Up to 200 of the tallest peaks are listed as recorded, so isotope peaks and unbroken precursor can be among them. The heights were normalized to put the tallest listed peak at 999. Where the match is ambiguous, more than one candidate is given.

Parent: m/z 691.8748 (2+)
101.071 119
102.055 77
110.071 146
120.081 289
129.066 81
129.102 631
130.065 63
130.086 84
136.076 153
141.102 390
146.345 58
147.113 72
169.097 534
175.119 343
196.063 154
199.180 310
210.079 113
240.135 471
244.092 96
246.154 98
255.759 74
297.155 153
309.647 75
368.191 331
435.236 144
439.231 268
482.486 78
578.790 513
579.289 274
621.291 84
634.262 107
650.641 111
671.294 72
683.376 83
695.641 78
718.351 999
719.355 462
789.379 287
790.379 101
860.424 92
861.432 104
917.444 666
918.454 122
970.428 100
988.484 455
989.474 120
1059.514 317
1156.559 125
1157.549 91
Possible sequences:
  LLPAAGAAPGEPYR [high, 99%]
Molecular formula: C63H99N17O18 | Intensity explained: 73% | Backbone bonds with an ion: 10 of 13 | From protein: Nibrin (Nbn, Q9R207)
Ions assigned: [(101.071, "AG-CO internal"), (102.055, "immonium E"), (129.066, "AG internal"), (136.076, "immonium Y"), (141.102, "PA-CO internal"), (169.097, "PA internal"), (175.119, "y1"), (199.180, "a2"), (240.135, "PAA internal"), (297.155, "PAAG internal"), (368.191, "PAAGA internal"), (435.236, "y3"), (439.231, "PAAGAA internal"), (578.790, "y12++"), (579.289, "y12++ iso1"), (621.291, "y5"), (718.351, "y6"), (719.355, "y6 iso1"), (789.379, "y7"), (790.379, "y7 iso1"), (860.424, "y8"), (917.444, "y9"), (918.454, "y9 iso1"), (988.484, "y10"), (1059.514, "y11"), (1156.559, "y12")]

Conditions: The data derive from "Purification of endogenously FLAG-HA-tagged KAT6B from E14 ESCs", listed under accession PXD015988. Source species: Mus musculus. Experimental condition: strain: E14 embryonic stem cells; material: nuclear extract; genotype: endogenous N-terminal FLAG-HA-tagged Kat6b; treatment: FLAG affinity purification, bait KAT6B; extract: anti-FLAG pull-down eluate, in-gel trypsin digest. Digestion of the proteins employed trypsin. The instrument in this experiment was Orbitrap Fusion Lumos; ions were fragmented by HCD.